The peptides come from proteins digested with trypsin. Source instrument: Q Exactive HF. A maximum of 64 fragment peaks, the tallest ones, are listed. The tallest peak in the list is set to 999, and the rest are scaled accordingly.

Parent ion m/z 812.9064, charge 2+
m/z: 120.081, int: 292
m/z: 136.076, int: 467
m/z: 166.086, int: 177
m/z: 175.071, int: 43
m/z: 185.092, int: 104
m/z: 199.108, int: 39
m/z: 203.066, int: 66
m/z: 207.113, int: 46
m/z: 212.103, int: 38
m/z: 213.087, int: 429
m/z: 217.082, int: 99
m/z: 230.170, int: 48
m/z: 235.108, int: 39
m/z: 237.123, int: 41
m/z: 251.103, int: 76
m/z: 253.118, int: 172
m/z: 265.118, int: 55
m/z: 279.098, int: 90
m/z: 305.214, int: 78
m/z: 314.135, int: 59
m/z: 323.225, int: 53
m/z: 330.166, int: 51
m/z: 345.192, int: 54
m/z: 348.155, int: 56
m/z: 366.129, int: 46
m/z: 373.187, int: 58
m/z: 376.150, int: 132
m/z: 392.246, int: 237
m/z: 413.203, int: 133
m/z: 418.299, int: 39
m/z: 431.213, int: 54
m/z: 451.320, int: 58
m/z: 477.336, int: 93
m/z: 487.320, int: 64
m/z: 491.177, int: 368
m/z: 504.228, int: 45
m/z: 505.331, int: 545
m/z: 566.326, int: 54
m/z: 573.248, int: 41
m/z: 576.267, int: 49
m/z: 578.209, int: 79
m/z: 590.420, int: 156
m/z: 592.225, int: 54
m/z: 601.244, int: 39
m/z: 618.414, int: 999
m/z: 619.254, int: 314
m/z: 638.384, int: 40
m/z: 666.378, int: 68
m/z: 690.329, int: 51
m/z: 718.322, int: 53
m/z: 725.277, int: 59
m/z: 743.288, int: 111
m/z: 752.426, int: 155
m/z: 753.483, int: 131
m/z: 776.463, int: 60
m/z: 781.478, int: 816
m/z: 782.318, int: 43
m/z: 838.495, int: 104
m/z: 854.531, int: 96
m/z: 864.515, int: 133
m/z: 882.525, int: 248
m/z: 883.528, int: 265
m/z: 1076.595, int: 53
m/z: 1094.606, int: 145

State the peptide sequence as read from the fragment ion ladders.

The 2+ precursor at m/z 812.9064 corresponds to a neutral mass of 1623.798 Da.

y ladder (C-terminus first), start = water + proton (19.018):
y1 166.086: +147.068 = F
y2 253.118: +87.032 = S
y(n) 743.288: +490.170 = an open gap
Intact peptide (MH+) less the final y ion: 881.52 = an open gap

From a start of one proton (1.007), the b ions read from the N-terminal end:
b1 392.246: +391.239 = S with the terminal +304.21
b2 505.331: +113.085 = L/I
b3 618.414: +113.083 = L/I
b4 781.478: +163.064 = Y
b5 882.525: +101.047 = T
b7 1094.606: +212.081 = a gap, perhaps D + P

Across the two ladders, b 1094.606 to the complement of y 253.118: 278.09 = a gap, perhaps D + Y, or M + M(+15.99)

Reading, N- to C-terminus: [TMTpro]-SLLYT{212.081}{278.09}SF (unresolved stretches are given as masses). Mass does not tell L from I, so L stands for either.

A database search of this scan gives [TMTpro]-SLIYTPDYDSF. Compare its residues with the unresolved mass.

- PD: calculated 212.080, observed 212.081
- YD: calculated 278.090, observed 278.09
Peptide mass: 1623.799 Da (calculated).

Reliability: 99%
Peak labels:
| m/z | ion |
|---|---|
| 120.081 | immonium F |
| 136.076 | immonium Y |
| 166.086 | y(1) |
| 175.071 | int(DS-28) |
| 185.092 | int(PD-28) |
| 199.108 | int(TP) |
| 203.066 | int(DS) |
| 213.087 | int(PD) |
| 235.108 | y(2)-18 |
| 237.123 | int(YT-28) |
| 251.103 | int(DY-28) |
| 253.118 | y(2) |
| 265.118 | int(YT) |
| 279.098 | int(DY) |
| 305.214 | tag ion |
| 314.135 | int(TPD) |
| 366.129 | int(YDS) |
| 376.150 | int(PDY) |
| 392.246 | b(1) |
| 477.336 | a(2) |
| 487.320 | b(2)-18 |
| 491.177 | int(PDYD) |
| 505.331 | b(2) |
| 578.209 | int(PDYDS) |
| 590.420 | a(3) |
| 618.414 | b(3) |
| 725.277 | y(6)-18 |
| 743.288 | y(6) |
| 753.483 | a(4) |
| 781.478 | b(4) |
| 854.531 | a(5) |
| 864.515 | b(5)-18 |
| 882.525 | b(5) |
| 883.528 | b(5) isotope |
| 1076.595 | b(7)-18 |
| 1094.606 | b(7) |